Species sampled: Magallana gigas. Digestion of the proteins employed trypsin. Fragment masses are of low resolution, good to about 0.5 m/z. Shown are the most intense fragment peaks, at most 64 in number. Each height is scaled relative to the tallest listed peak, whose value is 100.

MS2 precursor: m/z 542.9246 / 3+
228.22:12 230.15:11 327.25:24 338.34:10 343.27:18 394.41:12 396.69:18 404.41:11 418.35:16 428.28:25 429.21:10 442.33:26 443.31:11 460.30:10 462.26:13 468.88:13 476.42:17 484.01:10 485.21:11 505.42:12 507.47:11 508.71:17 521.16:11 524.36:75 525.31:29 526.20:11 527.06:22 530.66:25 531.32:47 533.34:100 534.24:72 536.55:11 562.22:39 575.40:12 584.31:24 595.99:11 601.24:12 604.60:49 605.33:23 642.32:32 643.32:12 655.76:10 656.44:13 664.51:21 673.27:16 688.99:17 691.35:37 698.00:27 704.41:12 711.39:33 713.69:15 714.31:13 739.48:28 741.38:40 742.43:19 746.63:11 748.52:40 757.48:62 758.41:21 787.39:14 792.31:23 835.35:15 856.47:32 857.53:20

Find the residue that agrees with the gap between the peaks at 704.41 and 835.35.
For a gap of 130.94, the match is methionine (M), with residue mass 131.04.

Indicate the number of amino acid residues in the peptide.
Number of residues: 14.

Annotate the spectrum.
562.22 -> y5, 792.31 -> y7, 396.69 -> y7(2+), 462.26 -> y8(2+), 584.31 -> y10(2+), 698.00 -> y12(2+), 748.52 -> y13(2+), 460.30 -> b4, 704.41 -> b6, 835.35 -> b7, 418.35 -> b7(2+), 468.88 -> b8(2+), 533.34 -> b9(2+), 673.27 -> y6-H2O, 524.36 -> b9-H2O(2+), 691.35 -> y6 or b12(2+)

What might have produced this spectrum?
MTKVPFMTENDSAR
Chance of being right: 99%

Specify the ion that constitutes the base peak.
m/z 533.34 = b9(2+); the first 9 residues (MTKVPFMTE), charge 2+.